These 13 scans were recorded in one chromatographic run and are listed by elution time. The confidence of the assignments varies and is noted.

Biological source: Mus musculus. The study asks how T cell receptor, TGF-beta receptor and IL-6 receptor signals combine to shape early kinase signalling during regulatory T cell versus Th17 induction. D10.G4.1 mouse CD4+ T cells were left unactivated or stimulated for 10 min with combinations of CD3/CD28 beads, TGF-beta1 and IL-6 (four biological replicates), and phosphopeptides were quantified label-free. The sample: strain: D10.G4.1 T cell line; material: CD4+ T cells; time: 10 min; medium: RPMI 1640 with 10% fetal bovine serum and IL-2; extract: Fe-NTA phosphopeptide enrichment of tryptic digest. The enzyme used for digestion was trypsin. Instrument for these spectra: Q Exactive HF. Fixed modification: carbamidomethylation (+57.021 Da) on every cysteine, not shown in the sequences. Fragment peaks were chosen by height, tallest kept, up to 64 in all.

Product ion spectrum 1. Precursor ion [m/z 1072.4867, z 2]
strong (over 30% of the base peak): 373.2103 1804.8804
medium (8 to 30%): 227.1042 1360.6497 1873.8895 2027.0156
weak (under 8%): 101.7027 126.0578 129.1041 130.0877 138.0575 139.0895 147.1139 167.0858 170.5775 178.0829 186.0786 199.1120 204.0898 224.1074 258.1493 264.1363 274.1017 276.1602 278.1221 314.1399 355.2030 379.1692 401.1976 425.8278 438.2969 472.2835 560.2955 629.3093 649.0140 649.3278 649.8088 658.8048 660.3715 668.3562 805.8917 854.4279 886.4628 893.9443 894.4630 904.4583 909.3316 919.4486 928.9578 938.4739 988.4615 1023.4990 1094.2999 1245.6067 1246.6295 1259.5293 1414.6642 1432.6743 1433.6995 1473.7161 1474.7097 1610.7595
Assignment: ATS(+79.97)PPHLDGTSNPESTVPEK
Probability: 95%
Calculated monoisotopic mass: 2142.9471 Da
Mass error: +5.5 ppm
Explained peaks: 147.11 y1, 276.16 y2, 373.21 y3, 472.28 y4, 660.37 y6, 886.46 y8, 1245.61 y12, 1360.65 y13, 1473.72 y14, 1610.76 y15, 805.89 y15^2, 854.43 y16^2, 1804.88 y17, 129.10 y1-H2O, 130.09 y1-NH3, 258.15 y2-H2O, 355.20 y3-H2O, 893.94 y17-H2O^2, 1873.89 y18-H3PO4, 629.31 b13-H3PO4^2, 1023.50 precursor-H3PO4^2, 227.10 PE internal, 314.14 PES internal, 1474.71 y14 13C

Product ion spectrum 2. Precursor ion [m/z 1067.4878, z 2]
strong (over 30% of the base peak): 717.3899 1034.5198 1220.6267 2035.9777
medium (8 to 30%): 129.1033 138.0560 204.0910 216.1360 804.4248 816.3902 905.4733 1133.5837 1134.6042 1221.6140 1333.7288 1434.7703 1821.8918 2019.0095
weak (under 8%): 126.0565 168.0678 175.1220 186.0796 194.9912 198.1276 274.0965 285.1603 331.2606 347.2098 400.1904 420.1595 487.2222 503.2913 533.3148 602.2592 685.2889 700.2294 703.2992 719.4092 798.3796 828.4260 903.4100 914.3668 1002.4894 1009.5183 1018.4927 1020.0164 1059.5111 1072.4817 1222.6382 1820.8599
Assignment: SKS(+79.97)DSDTLSVETSPSSVATR
Probability: 70%
Alternatives: SKSDS(+79.97)DTLSVETSPSSVATR, probability 25%
Explained peaks for the leading candidate: 175.12 y1, 347.21 y3, 533.31 y5, 717.39 y7, 804.42 y8, 905.47 y9, 1034.52 y10, 1133.58 y11, 1220.63 y12, 1333.73 y13, 1434.77 y14, 216.14 b2, 700.23 b6, 914.37 b8, 1820.86 y18-H3PO4, 198.13 b2-H2O, 285.16 b3-H3PO4, 400.19 b4-H3PO4, 487.22 b5-H3PO4, 602.26 b6-H3PO4, 703.30 b7-H3PO4, 816.39 b8-H3PO4, 903.41 b9-H3PO4, 1002.49 b10-H3PO4, 1018.49 precursor-H3PO4^2

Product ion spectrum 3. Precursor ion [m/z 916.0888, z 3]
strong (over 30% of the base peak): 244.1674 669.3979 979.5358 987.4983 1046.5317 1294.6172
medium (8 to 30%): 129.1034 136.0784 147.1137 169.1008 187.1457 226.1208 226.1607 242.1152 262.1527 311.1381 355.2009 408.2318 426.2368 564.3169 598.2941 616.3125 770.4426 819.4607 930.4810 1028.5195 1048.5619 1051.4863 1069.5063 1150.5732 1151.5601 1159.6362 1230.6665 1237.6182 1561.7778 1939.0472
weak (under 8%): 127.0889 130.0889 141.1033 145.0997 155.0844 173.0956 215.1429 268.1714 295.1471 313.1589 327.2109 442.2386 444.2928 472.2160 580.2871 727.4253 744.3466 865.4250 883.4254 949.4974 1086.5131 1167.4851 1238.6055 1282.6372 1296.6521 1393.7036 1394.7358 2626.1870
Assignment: TASISSS(+79.97)PSEGTPAVGSYGCTPQSLPK
Probability: 45%
Alternatives: TASISSSPSEGT(+79.97)PAVGSYGCTPQSLPK, probability 15%; TASISSSPS(+79.97)EGTPAVGSYGCTPQSLPK, probability 10%; TAS(+79.97)ISSSPSEGTPAVGSYGCTPQSLPK, probability 10%
Explained peaks for the leading candidate: 147.11 y1, 244.17 y2, 669.40 y6, 770.44 y7, 930.48 y8, 987.50 y9, 1150.57 y10, 1294.62 y12, 1561.78 y15, 173.10 b2, 129.10 y1-H2O, 130.09 y1-NH3, 1238.61 y25-H3PO4^2, 155.08 b2-H2O, 242.12 b3-H2O, 355.20 b4-H2O, 145.10 a2, 883.43 precursor-H3PO4^3, 226.12 PQ internal, 426.24 PQSL internal, 136.08 immonium Y

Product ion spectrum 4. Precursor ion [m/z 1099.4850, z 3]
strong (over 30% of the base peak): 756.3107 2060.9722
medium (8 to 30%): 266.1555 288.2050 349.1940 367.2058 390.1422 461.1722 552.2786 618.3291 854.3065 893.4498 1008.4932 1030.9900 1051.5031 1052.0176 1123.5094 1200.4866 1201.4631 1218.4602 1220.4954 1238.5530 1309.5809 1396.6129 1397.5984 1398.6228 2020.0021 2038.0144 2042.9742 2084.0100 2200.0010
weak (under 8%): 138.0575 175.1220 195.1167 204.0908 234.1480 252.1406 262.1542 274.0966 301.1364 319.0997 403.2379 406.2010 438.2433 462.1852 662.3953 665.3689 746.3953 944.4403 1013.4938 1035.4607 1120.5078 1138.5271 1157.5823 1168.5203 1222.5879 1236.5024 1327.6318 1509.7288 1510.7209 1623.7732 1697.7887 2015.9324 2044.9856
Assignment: CDGS(+79.97)PRTPPSTPPATANLSADDDFQNTDLR
Probability: 75%
Alternatives: CDGSPRT(+79.97)PPSTPPATANLSADDDFQNTDLR, probability 15%
Explained peaks for the leading candidate: 175.12 y1, 288.21 y2, 403.24 y3, 618.33 y5, 746.40 y6, 893.45 y7, 1008.49 y8, 1123.51 y9, 1238.55 y10, 1309.58 y11, 1396.61 y12, 1509.73 y13, 1623.77 y14, 2060.97 y19, 1030.99 y19^2, 854.31 b7, 1236.50 b11, 2042.97 y19-H2O, 756.31 b7-H3PO4, 1138.53 b11-H3PO4, 1218.46 b11-H2O, 1398.62 b27-H3PO4^2, 195.12 PP internal, 266.16 PPA internal, 438.24 PPATA internal, 1510.72 y13 13C

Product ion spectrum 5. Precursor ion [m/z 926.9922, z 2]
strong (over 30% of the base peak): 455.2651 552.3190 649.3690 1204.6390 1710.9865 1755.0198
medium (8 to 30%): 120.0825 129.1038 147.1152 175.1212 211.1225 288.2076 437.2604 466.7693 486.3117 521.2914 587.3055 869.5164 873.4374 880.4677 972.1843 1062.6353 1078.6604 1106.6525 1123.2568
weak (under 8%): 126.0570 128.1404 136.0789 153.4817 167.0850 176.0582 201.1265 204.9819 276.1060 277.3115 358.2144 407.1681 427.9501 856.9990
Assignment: ARPTSAGGLS(+79.97)LLPPPPGGK
Probability: 50%
Alternatives: ARPTS(+79.97)AGGLSLLPPPPGGK, probability 30%; ARPT(+79.97)SAGGLSLLPPPPGGK, probability 10%
Explained peaks for the leading candidate: 147.12 y1, 358.21 y4, 455.27 y5, 552.32 y6, 649.37 y7, 1204.64 b12, 129.10 y1-H2O, 211.12 b2-NH3, 880.47 b10-H3PO4, 1106.65 b12-H3PO4

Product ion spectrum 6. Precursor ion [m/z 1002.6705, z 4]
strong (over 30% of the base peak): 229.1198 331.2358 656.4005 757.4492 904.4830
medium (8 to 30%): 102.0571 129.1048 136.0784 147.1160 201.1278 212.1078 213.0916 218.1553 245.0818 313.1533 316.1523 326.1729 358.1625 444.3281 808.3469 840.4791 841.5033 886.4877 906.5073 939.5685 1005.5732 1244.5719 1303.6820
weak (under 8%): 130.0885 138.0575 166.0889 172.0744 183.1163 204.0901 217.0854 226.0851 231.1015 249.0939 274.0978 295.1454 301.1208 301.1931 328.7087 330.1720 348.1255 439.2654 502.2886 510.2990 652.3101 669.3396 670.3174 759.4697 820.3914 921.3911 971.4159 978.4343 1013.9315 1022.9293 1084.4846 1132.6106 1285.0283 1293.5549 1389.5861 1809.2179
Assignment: IDEPNT(+79.97)PYHNM(+15.99)IGDDEDAYSDSEGNEVM(+15.99)TPDILAK
Probability: 40%
Alternatives: IDEPNTPYHNM(+15.99)IGDDEDAYS(+79.97)DSEGNEVM(+15.99)TPDILAK, probability 25%; IDEPNTPYHNM(+15.99)IGDDEDAYSDS(+79.97)EGNEVM(+15.99)TPDILAK, probability 15%; IDEPNTPY(+79.97)HNM(+15.99)IGDDEDAYSDSEGNEVM(+15.99)TPDILAK, probability 5%
Explained peaks for the leading candidate: 147.12 y1, 218.16 y2, 331.24 y3, 656.40 y6, 328.71 y6^2, 757.45 y7, 904.48 y8, 502.29 y9^2, 1132.61 y10, 229.12 b2, 358.16 b3, 130.09 y1-NH3, 886.49 y8-H2O, 201.13 a2, 330.17 a3, 172.07 GN internal, 249.09 M(+15.99)T internal, 326.17 PDI internal, 102.06 immonium E, 136.08 immonium Y

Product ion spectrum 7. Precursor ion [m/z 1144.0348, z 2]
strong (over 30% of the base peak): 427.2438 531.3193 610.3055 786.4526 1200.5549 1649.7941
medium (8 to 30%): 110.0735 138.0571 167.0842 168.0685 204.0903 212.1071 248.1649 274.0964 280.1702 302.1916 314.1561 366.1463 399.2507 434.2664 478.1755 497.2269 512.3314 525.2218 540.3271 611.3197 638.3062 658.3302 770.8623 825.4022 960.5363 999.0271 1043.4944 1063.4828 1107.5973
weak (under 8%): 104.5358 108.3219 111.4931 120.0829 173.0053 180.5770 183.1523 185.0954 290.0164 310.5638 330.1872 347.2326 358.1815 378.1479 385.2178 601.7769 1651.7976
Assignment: IPS(+79.97)FLPNSDEFSSPSAPSVTK
Probability: 90%
Calculated monoisotopic mass: 2286.0457 Da
Mass error: +4.1 ppm
Explained peaks: 248.16 y2, 347.23 y3, 434.27 y4, 531.32 y5, 786.45 y8, 1107.60 y11, 1649.79 y16, 825.40 y16^2, 378.15 b3, 525.22 b4, 638.31 b5, 610.31 y12-NH3^2, 280.17 b3-H3PO4, 427.24 b4-H3PO4, 540.33 b5-H3PO4, 183.15 a2, 497.23 a4, 120.08 immonium F

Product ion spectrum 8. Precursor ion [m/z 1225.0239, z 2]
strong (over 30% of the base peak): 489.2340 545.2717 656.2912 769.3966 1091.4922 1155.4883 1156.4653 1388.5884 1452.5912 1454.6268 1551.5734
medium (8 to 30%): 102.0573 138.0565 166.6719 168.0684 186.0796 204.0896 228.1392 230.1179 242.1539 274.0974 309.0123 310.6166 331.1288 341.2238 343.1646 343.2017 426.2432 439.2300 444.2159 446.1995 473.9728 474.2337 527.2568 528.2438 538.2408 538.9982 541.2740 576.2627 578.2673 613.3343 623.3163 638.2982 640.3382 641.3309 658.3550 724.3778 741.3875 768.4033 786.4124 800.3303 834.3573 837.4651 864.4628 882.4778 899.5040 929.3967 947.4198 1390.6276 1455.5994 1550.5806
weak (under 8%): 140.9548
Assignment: LQTTDNLLPMS(+79.97)PEEFDEM(+15.99)SR
Probability: 90%
Calculated monoisotopic mass: 2448.0226 Da
Mass error: +4.3 ppm
Explained peaks: 538.24 y4, 800.33 y6, 1155.49 y9, 1550.58 y12, 242.15 b2, 343.20 b3, 786.41 b7, 899.50 b8, 1452.59 y12-H3PO4, 426.24 b4-H2O, 541.27 b5-H2O, 768.40 b7-H2O, 882.48 b8-NH3, 331.13 TDN internal, 341.22 NLL internal, 343.16 DNL internal, 444.22 TDNL internal, 102.06 immonium E, 1551.57 y12 13C

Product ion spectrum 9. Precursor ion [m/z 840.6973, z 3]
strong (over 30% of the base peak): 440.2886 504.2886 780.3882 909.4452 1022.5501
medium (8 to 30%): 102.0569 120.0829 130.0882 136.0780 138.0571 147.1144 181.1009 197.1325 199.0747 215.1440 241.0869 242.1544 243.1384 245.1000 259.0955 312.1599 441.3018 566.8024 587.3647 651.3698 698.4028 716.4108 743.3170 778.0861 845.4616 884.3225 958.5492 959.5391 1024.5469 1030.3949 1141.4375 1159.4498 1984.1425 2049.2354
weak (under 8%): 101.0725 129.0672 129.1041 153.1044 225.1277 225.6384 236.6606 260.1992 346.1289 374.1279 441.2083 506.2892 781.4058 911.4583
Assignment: ELSEES(+79.97)EDEELQLEEFPM(+15.99)LK
Probability: 50%
Alternatives: ELS(+79.97)EESEDEELQLEEFPM(+15.99)LK, probability 40%
Explained peaks for the leading candidate: 147.11 y1, 260.20 y2, 504.29 y4, 909.45 y7, 243.14 b2, 129.10 y1-H2O, 130.09 y1-NH3, 440.29 y4-CH4SO, 225.13 b2-H2O, 312.16 b3-H2O, 1030.39 b9-H3PO4, 1159.45 b10-H3PO4, 102.06 a1, 215.14 a2, 346.13 SEE internal, 101.07 immonium Q, 120.08 immonium F

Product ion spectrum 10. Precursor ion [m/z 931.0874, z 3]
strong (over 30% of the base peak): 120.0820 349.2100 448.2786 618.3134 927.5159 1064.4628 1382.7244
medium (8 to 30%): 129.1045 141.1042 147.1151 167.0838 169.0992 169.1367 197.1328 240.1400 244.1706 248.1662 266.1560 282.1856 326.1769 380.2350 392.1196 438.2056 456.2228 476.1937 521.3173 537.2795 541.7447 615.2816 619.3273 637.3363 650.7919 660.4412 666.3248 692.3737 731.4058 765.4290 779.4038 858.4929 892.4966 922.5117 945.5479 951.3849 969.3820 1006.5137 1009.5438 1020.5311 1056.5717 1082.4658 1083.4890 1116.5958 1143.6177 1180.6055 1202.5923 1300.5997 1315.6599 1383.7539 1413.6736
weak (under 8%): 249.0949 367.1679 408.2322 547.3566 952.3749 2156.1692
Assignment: AAS(+79.97)PVEELLTM(+15.99)EDEGNSDM(+15.99)LVVTTK
Probability: 90%
Calculated monoisotopic mass: 2790.2228 Da
Mass error: +6.3 ppm
Explained peaks: 147.12 y1, 248.17 y2, 349.21 y3, 448.28 y4, 547.36 y5, 660.44 y6, 922.51 y8, 1009.54 y9, 1180.61 y11, 129.10 y1-H2O, 408.23 b5-H3PO4, 537.28 b6-H3PO4, 666.32 b7-H3PO4, 779.40 b8-H3PO4, 892.50 b9-H3PO4

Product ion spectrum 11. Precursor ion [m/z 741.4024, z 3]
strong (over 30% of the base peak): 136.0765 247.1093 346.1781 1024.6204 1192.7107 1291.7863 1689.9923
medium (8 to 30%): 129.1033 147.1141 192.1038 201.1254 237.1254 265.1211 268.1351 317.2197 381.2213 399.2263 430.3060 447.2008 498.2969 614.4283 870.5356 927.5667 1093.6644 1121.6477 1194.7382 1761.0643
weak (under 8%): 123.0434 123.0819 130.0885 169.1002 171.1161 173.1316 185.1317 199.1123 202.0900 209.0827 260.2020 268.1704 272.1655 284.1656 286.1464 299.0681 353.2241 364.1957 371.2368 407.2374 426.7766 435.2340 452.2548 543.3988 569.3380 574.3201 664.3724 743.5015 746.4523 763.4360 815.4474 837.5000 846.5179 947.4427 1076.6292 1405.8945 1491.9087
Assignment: YTVAPTSLVVS(+79.97)PGQQALLGLK
Probability: 99%
Calculated monoisotopic mass: 2221.1759 Da
Mass error: +4.2 ppm
Explained peaks: 147.11 y1, 260.20 y2, 317.22 y3, 430.31 y4, 543.40 y5, 614.43 y6, 870.54 y8, 927.57 y9, 1024.62 y10, 265.12 b2, 364.20 b3, 435.23 b4, 129.10 y1-H2O, 130.09 y1-NH3, 1093.66 y11-H3PO4, 1192.71 y12-H3PO4, 1291.79 y13-H3PO4, 1491.91 y15-H3PO4, 746.45 y15-H3PO4^2, 1689.99 y17-H3PO4, 1761.06 y18-H3PO4, 247.11 b2-H2O, 346.18 b3-H2O, 815.45 b8-H2O, 237.13 a2, 169.10 AP internal, 171.12 VA internal, 173.13 TV-CO internal, 185.13 AL internal, 201.13 TV internal, 399.23 PTSL internal, 498.30 PTSLV internal, 136.08 immonium Y

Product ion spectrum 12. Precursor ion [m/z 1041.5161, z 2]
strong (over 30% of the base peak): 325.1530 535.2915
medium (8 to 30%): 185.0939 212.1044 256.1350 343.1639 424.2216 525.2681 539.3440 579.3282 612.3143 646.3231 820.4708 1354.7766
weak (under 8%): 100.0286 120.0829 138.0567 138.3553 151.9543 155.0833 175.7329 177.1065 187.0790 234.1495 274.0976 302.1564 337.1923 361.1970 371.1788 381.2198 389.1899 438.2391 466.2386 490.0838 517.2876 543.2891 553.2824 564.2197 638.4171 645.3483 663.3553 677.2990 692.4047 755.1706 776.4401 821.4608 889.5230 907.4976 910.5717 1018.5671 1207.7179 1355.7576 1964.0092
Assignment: (+42.01)-AAASVTS(+79.97)PGSLELLQPGFSK
Probability: 65%
Alternatives: (+42.01)-AAASVTSPGS(+79.97)LELLQPGFSK, probability 20%
Explained peaks for the leading candidate: 234.15 y2, 381.22 y3, 438.24 y4, 535.29 y5, 663.36 y6, 776.44 y7, 889.52 y8, 1018.57 y9, 185.09 b2, 256.14 b3, 343.16 b4, 543.29 b6, 517.29 y5-H2O, 645.35 y6-H2O, 646.32 y6-NH3, 821.46 y16-H3PO4^2, 325.15 b4-H2O, 424.22 b5-H2O, 525.27 b6-H2O, 612.31 b7-H3PO4, 155.08 PG internal, 120.08 immonium F

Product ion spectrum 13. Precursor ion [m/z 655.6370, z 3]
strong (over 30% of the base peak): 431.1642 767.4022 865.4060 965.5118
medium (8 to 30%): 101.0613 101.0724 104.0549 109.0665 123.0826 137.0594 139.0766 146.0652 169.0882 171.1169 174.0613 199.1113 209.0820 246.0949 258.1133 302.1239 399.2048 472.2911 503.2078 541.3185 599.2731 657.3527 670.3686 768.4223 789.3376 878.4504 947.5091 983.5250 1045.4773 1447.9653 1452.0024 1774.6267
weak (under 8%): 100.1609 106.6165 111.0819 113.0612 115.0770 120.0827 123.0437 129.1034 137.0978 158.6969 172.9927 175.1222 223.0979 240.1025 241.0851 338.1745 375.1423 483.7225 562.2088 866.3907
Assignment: (+42.01)-MQEMNLLPTPES(+79.97)PVTR
Probability: 99%
Calculated monoisotopic mass: 1963.8785 Da
Mass error: +5.4 ppm
Explained peaks: 175.12 y1, 472.29 y4, 865.41 y7, 483.72 y8^2, 174.06 b1, 302.12 b2, 431.16 b3, 562.21 b4, 789.34 b6, 541.32 y5-H3PO4, 670.37 y6-H3PO4, 767.40 y7-H3PO4, 965.51 y9-H3PO4, 1045.48 y9-H2O, 146.07 a1, 171.12 PT-CO internal, 199.11 PT internal, 240.10 QE-H2O internal, 246.09 MN internal, 258.11 QE internal, 101.07 immonium Q, 104.05 immonium M